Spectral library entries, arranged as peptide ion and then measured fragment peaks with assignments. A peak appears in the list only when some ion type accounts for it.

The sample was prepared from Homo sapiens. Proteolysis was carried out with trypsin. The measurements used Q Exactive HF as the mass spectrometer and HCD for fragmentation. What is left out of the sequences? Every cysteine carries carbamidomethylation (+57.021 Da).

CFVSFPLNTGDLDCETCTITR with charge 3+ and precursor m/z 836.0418
175.119 [534] <y1>
276.166 [216] <y2>
280.111 [346] <a2>
308.105 [445] <b2>
407.173 [506] <b3>
476.195 [334] <b4-H2O>
490.300 [299] <y4>
623.256 [303] <b5-H2O>
650.330 [399] <y5>
751.377 [602] <y6>
880.420 [274] <y7>
933.439 [311] <y16++>
1040.456 [686] <y8>
1155.471 [999] <y9>
1440.599 [308] <y12>
Confidence: 0.99